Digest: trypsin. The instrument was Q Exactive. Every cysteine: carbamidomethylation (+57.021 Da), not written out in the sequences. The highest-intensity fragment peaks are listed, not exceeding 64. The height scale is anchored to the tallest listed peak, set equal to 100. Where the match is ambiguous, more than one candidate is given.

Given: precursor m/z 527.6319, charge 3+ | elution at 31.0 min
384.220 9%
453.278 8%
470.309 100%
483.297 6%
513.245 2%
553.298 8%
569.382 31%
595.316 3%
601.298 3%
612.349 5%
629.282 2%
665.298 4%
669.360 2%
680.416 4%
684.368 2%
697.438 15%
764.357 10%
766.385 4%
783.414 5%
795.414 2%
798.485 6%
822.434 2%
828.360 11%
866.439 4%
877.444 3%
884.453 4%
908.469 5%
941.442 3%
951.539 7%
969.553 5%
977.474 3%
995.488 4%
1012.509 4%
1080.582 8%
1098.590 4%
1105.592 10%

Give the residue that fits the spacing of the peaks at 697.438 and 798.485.
A residue mass of 101.048, that of threonine (T), matches the observed gap of 101.047.

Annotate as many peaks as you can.
470.309 = y4 | 569.382 = y5 | 697.438 = y6 | 798.485 = y7 | 969.553 = y9 | 1098.590 = y10 | 384.220 = b4 | 483.297 = b5 | 669.360 = b7 | 783.414 = b8 | 884.453 = b9 | 1012.509 = b10 | 453.278 = y4-NH3 | 680.416 = y6-NH3 | 951.539 = y9-H2O | 1080.582 = y10-H2O | 595.316 = b6-NH3 | 766.385 = b8-NH3 | 866.439 = b9-H2O | 995.488 = b10-NH3

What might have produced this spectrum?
{"LGNVVEGNTQVPVVR": "secure"}

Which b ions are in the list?
b4, b5, b7, b8, b9 and b10.